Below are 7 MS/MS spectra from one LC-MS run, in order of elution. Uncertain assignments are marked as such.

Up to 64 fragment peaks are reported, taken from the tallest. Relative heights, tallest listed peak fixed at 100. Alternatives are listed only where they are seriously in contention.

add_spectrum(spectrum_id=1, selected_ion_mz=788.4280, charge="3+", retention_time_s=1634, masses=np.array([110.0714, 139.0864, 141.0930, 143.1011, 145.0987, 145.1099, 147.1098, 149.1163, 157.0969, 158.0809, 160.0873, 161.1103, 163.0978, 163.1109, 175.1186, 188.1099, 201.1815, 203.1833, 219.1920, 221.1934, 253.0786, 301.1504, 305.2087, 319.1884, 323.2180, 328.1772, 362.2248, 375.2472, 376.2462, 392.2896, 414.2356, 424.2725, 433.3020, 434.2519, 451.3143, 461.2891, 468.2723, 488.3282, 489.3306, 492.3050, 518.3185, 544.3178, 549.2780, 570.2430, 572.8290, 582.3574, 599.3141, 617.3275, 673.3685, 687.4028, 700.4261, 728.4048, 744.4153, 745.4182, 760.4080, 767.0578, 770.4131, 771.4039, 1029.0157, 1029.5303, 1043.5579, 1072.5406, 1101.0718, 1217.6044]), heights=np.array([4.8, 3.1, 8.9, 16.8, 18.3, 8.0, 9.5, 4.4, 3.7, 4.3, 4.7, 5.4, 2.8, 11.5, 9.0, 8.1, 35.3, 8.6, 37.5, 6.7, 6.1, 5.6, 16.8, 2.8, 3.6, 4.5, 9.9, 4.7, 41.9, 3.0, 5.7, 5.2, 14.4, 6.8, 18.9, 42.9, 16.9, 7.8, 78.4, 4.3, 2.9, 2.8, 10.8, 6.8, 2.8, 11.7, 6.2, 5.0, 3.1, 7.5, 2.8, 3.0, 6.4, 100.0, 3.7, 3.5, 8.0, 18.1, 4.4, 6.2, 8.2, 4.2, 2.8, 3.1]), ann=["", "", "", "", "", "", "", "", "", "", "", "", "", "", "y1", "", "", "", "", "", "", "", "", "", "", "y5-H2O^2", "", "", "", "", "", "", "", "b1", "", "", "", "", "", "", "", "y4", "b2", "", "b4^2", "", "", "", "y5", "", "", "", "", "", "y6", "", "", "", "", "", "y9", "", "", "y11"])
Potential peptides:
* [+304.2054]-EDK[+304.2054]YSSPSVSEQIQR isolated at M+2 - 70%

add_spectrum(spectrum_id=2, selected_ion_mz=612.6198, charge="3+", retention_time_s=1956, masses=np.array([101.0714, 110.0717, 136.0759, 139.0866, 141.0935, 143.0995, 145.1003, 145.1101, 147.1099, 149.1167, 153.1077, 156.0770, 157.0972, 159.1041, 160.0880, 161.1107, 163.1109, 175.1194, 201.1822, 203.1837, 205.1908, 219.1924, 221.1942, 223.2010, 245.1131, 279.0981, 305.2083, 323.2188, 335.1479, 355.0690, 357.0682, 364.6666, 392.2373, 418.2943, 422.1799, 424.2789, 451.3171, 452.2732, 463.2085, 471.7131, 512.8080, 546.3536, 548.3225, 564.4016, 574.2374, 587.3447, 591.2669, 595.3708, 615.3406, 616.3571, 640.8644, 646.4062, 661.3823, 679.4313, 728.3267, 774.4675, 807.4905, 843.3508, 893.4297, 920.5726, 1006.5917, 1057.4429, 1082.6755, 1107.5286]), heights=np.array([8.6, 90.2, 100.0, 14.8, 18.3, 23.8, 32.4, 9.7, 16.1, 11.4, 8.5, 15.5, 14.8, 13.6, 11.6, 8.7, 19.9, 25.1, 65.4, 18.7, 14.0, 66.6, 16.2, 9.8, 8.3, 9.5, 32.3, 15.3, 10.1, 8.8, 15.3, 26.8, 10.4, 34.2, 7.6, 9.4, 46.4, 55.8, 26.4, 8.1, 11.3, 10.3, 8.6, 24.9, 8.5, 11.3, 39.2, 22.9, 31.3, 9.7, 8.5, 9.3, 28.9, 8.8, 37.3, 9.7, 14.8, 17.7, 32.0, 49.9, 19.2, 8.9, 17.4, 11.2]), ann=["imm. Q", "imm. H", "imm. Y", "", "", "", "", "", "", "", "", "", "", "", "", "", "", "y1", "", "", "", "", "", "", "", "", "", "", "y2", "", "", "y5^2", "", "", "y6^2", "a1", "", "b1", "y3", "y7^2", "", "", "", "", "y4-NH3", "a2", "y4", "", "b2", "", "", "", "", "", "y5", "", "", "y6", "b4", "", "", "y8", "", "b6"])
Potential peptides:
* [+304.2054]-FYYDVDHQQC[+57.0215]R isolated at M+1 - 99%
Theoretical neutral mass: 1833.8411 Da | Bond coverage: 10 of 10 | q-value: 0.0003 | From protein: BPTI/Kunitz inhibitor domain-containing protein (C7M84_003448, A0A3R7QTL5)

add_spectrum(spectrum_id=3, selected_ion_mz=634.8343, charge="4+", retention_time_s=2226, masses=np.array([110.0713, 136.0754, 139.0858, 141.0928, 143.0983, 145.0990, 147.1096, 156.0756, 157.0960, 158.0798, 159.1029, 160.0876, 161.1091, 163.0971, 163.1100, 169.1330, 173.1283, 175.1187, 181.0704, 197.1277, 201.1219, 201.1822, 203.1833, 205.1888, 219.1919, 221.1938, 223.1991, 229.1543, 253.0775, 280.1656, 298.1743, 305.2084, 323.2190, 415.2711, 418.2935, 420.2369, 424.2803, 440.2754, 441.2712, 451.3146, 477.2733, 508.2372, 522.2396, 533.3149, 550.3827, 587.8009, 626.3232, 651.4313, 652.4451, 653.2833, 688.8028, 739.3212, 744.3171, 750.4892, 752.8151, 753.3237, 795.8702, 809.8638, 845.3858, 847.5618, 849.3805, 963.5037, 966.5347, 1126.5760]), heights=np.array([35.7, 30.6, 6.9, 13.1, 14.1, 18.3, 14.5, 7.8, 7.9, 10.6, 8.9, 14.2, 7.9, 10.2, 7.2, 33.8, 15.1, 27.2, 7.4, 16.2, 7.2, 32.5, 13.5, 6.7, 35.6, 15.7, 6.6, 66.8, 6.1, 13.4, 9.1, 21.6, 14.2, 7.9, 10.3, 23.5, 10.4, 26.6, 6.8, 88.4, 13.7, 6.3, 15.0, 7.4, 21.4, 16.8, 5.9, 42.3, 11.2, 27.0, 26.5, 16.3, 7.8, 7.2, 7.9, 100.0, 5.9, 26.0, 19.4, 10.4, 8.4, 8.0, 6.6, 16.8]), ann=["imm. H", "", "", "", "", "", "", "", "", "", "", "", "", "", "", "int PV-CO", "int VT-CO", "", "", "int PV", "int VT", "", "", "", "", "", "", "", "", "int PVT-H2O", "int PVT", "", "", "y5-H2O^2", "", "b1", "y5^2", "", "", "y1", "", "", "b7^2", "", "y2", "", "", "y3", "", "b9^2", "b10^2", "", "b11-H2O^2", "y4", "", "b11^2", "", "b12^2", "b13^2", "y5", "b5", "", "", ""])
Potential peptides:
* [+304.2054]-N[+0.9840]GQEN[+0.9840]GHFDAEIAPVTVK[+304.2054] - 95%
Theoretical neutral mass: 2535.3067 Da | Bond coverage: 12 of 17 | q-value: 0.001 | From protein: 3-ketoacyl-CoA thiolase, mitochondrial (C7M84_010814, A0A3R7PGB4)

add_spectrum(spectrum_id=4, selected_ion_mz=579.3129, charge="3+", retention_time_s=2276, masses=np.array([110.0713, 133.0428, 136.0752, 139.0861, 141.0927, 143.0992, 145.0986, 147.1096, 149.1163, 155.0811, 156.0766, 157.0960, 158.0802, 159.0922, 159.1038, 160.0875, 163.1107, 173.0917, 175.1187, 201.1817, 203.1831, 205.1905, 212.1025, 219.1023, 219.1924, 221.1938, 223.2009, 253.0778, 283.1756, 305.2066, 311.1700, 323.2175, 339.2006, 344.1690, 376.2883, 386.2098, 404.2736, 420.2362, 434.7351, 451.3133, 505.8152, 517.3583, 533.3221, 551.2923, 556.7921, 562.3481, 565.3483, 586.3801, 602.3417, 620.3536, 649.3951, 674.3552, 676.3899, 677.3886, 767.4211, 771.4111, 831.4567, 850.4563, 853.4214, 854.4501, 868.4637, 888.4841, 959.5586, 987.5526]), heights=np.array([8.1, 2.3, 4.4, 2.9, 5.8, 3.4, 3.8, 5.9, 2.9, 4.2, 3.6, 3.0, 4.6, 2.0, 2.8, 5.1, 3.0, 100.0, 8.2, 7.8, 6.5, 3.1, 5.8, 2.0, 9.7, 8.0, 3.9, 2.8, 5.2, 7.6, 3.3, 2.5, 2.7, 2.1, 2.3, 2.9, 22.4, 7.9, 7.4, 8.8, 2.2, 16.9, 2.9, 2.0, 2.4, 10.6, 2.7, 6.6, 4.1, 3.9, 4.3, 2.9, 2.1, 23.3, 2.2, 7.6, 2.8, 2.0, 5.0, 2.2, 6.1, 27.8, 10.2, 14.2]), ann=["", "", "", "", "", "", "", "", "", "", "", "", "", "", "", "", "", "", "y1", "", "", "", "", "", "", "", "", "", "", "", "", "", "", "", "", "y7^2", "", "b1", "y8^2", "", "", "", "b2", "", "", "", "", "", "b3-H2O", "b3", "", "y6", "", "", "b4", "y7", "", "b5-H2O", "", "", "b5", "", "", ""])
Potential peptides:
* [+304.2054]-DISFTPPSGQNIR - 90%
Theoretical neutral mass: 1734.9208 Da | Bond coverage: 8 of 12 | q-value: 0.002

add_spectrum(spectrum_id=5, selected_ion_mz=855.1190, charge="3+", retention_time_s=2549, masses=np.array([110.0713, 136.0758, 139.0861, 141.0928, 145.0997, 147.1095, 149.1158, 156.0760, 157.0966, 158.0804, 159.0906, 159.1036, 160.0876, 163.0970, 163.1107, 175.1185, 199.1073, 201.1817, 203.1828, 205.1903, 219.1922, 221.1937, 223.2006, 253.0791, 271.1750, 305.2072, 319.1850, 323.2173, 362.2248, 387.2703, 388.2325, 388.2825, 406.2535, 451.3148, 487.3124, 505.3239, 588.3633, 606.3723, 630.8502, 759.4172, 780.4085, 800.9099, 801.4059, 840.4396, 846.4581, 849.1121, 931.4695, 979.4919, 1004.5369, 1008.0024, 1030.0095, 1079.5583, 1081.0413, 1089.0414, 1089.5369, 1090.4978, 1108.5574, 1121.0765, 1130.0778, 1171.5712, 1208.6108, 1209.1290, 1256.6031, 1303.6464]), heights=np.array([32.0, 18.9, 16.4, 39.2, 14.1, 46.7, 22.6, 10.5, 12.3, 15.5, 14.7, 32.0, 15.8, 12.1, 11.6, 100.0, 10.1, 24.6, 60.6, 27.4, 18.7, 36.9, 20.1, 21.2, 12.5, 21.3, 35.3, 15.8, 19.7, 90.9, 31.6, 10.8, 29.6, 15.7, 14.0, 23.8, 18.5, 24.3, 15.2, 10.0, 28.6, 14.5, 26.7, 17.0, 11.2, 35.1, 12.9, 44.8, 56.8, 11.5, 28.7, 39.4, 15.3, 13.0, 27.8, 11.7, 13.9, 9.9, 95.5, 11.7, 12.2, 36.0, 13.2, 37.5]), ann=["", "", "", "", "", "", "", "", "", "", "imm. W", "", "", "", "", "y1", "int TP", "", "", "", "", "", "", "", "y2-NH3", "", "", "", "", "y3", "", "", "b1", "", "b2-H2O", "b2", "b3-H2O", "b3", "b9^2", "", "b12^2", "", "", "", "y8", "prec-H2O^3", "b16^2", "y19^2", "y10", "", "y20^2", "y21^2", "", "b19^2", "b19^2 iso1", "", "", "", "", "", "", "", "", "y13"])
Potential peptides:
* [+304.2054]-TVTPTGWGRPSDSASGISDVLR - 90%
Theoretical neutral mass: 2562.3345 Da | Bond coverage: 9 of 21 | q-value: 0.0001

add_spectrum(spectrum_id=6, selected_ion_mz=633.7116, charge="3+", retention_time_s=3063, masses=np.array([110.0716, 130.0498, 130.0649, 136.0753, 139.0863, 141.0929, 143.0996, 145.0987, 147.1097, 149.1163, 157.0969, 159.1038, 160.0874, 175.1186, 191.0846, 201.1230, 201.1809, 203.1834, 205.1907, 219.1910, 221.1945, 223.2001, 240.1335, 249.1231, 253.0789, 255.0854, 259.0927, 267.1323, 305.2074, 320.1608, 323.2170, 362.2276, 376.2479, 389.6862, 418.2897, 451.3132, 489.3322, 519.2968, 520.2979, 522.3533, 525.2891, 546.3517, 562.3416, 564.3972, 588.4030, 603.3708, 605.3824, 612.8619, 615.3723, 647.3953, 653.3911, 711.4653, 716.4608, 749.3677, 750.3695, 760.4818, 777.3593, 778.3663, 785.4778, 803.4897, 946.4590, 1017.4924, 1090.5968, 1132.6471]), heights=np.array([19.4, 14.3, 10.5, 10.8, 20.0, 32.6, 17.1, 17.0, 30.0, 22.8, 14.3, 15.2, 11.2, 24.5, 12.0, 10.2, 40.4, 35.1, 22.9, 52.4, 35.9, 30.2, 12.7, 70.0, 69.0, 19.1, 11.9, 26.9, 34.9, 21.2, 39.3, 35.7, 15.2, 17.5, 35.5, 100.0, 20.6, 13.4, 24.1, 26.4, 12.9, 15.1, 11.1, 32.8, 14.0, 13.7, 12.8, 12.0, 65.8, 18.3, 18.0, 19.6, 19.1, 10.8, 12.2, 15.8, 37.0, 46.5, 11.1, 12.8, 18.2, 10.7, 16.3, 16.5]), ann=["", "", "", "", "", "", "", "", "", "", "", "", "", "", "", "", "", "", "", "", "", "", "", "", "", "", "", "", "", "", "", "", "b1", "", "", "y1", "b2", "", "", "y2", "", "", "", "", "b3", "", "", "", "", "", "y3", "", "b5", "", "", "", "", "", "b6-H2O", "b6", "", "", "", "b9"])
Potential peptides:
* [+304.2054]-AIVGASLTDIMAK[+304.2054] isolated at M+1 - 99%
Theoretical neutral mass: 1897.1168 Da | Bond coverage: 9 of 12 | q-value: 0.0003 | From protein: Large ribosomal subunit protein eL24 (C7M84_000623, A0A423TW06)

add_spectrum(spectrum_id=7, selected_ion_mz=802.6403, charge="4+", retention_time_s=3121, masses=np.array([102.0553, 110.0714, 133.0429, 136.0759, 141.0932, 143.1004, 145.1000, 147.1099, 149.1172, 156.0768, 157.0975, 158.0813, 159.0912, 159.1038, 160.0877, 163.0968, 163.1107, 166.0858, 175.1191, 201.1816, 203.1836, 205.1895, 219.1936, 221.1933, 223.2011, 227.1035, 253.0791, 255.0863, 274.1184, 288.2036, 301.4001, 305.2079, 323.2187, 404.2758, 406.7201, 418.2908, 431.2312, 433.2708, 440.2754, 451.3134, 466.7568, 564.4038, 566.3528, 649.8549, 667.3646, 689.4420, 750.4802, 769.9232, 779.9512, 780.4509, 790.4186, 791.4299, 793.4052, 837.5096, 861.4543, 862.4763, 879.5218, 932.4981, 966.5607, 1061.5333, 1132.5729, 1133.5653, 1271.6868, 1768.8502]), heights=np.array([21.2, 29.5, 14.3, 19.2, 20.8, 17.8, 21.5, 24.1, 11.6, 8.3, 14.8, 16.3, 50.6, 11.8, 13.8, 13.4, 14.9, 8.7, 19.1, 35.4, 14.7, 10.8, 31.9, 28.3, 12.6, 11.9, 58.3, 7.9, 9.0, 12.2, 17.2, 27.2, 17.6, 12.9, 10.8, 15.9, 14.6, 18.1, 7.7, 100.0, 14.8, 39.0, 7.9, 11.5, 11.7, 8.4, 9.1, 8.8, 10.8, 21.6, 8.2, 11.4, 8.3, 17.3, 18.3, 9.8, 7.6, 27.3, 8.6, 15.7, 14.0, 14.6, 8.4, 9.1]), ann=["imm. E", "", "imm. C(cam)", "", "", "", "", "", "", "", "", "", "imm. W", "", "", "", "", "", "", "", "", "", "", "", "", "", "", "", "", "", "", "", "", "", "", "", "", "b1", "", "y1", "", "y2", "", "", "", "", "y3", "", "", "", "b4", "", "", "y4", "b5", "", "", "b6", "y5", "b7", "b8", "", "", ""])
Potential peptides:
* [+304.2054]-QLEDAAEAC[+57.0215]SFN[+0.9840]ADANEVESWIK[+304.2054] isolated at M+1 - 40%
* [+304.2054]-QLEDAAEAC[+57.0215]SFNADAN[+0.9840]EVESWIK[+304.2054] isolated at M+1 - 35%
* [+304.2054]-QLEDAAEAC[+57.0215]SFNADANEVESWIK[+304.2054] isolated at M+2 - 15%
The 1 Da shift has two readings: isotope or deamidation.

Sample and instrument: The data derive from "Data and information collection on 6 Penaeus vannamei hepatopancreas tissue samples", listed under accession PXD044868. Organism of origin: Penaeus vannamei. Shrimp (Penaeus vannamei) were injected with dsRNA against interferon regulatory factor (PvIRF) or control EGFP dsRNA, then infected with white spot syndrome virus 12 h later. Hepatopancreas was collected 12 h after infection, pooled into three subgroups per group, and profiled by iTRAQ quantitative proteomics. Recorded for this sample: material: hepatopancreas; treatment: white spot syndrome virus infection; time: 12 h post infection. Proteolysis: trypsin. MS/MS acquired on Q Exactive HF.